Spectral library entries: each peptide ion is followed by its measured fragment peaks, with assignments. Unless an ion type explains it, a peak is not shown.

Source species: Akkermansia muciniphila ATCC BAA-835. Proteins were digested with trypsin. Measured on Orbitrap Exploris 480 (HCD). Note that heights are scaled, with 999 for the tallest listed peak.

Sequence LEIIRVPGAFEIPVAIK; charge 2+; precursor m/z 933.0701
120.0807	338 imm F
129.1022	471 y1-H2O
130.0865	140 y1-NH3
147.1127	404 y1
243.1348	134 b2
260.1969	316 y2
268.1655	621 int. PVA
331.2338	410 y3
381.2506	209 int. IPVA
527.3552	999 y5
613.3499	220 b11++
625.4064	129 b5
640.4390	112 y6
724.4736	163 b6
949.5919	79 b9
1096.6512	71 b10
1225.6953	485 b11
1338.7845	471 b12
Match confidence: confident

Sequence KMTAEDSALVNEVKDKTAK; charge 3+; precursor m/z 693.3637
129.1021	999 y1-H2O
130.0863	52 y1-NH3
147.1127	130 y1
173.0921	51 int. TA
185.1282	57 int. AL
218.1500	80 y2
244.0936	47 int. NE
260.1429	115 b2
319.1974	94 y3
395.2434	70 y7++
408.6821	44 b8-H2O++
447.2932	147 y4
516.7859	117 y9++
544.3101	44 y5-H2O
562.3217	154 y5
566.3231	86 y10++
645.3055	45 b12++
676.2947	79 b6
687.3638	209 prec-H2O+++
687.6934	478 prec-NH3+++
690.4141	224 y6
701.8987	90 y13++
759.4134	76 y14++
763.3276	48 b7
789.4836	172 y7
815.4199	72 y15-NH3++
823.9337	110 y15++
824.4337	148 y15++ isotope
834.3646	300 b8
850.9452	45 y16-NH3++
859.4531	143 y16++
900.9720	78 y17-H2O++
901.4711	112 y17-NH3++
909.9774	563 y17++
918.5269	124 y8
929.4406	53 b9-H2O
947.4479	348 b9
966.4898	103 b18++
975.4974	372 y18++
1015.5517	82 y9-NH3
1032.5675	393 y9
1046.5205	129 b10
1131.6394	171 y10
1244.7104	76 y11
Match confidence: confident

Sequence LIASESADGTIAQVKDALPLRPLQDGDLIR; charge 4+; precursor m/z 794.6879
159.0764	67 int. AS
175.1191	74 y1
199.1805	999 a2
217.0816	71 int. SE
227.1754	505 b2
298.2129	108 b3
401.2870	84 y3
573.3356	129 y5
696.9032	116 y12++
706.7375	64 y19+++
788.9592	179 y14++
789.4551	209 y14++ isotope
797.1268	200 y22+++
835.4710	176 y23+++
846.4765	159 y15++
859.1482	159 y24+++
888.1556	403 y25+++
910.5235	178 y16++
912.4755	63 y8-NH3
931.1709	189 y26+++
960.1776	316 y27+++
983.8623	669 y28+++
1024.0896	156 y18++
1059.6108	376 y19++
1116.1538	175 y20++
1195.1836	142 y22++
1252.6987	138 y23++
Match confidence: confident

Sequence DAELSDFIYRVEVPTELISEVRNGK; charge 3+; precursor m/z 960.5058
120.0807	282 imm F
129.1020	215 y1-H2O
136.0760	122 imm Y
159.0765	356 a2
187.0712	495 b2
310.1389	156 int. PTE-H2O
316.1136	913 b3
328.1484	212 int. PTE
429.1977	225 b4
441.2347	196 int. PTEL
573.3514	191 y5
671.8695	733 y12++
702.3862	220 y6
789.4211	906 y7
902.5049	566 y8
954.8177	133 prec-NH3+++
995.0417	224 y17++
1015.5927	252 y9
1051.5846	227 y18++
1125.1190	277 y19++
1182.6307	316 y20++
1226.1537	999 y21++
1282.6925	312 y22++
1283.1886	548 y22++ isotope
1342.7346	608 y12
1438.6857	292 b12
1537.7550	599 b13
Match confidence: probable

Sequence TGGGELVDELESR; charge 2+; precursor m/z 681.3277
102.0548	28 imm E
115.0500	41 int. GG
131.0813	70 a2
159.0763	148 b2
175.1186	59 y1
187.0710	64 int. GE
198.0870	32 b3-H2O
216.0977	107 b3
243.1347	26 int. EL
244.0924	117 int. GGE
245.1241	37 y2-NH3
255.1077	37 b4-H2O
262.1506	150 y2
273.1190	114 b4
300.1559	48 int. GEL
301.1134	67 int. GGGE
374.1670	91 y3-NH3
384.1507	157 b5-H2O
391.1933	101 y3
402.1616	230 b5
487.2538	94 y4-NH3
497.2347	155 b6-H2O
504.2770	146 y4
515.2452	128 b6
586.3150	30 a7
596.3045	43 b7-H2O
614.3167	49 b7
615.3088	40 y5-H2O
633.3192	280 y5
672.3265	59 prec-H2O++
730.3350	31 y6-H2O
748.3463	999 y6
847.4153	976 y7
960.4990	682 y8
1071.5325	27 y9-H2O
1089.5409	137 y9
1146.5616	145 y10
1203.5863	171 y11
1260.6050	69 y12
Match confidence: probable

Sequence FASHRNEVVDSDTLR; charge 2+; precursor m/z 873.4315
110.0717	22 imm H
158.0922	29 y1-NH3
175.1188	265 y1
271.1743	26 y2-NH3
288.2007	31 y2
389.2505	620 y3
415.2088	22 a4
443.2033	24 b4
578.2739	32 b10++
582.2796	23 b5-NH3
591.3092	844 y5
599.3057	80 b5
652.3318	30 y11++
679.3117	76 b12++
706.3365	57 y6
712.3518	58 y12-NH3++
721.3308	49 b13-NH3++
729.8355	65 b13++
755.8657	64 y13-NH3++
764.3690	37 y13++
777.3743	22 b14-H2O++
786.3674	29 b14++
805.4091	61 y7
814.3944	24 a7
825.3739	21 b7-NH3
842.3963	129 b7
864.4332	385 prec-H2O++
864.9211	999 prec-NH3++
904.4737	119 y8
924.4337	24 b8-NH3
941.4670	51 b8
1033.5059	39 y9
1040.5264	60 b9
1130.5291	20 y10-NH3
1138.5188	39 b10-NH3
1147.5604	129 y10
1155.5537	799 b10
1286.6185	45 y11-NH3
1340.5973	23 b12-NH3
1357.6125	464 b12
1440.6459	20 b13-H2O
1458.6520	29 b13
1571.7445	75 b14
Match confidence: confident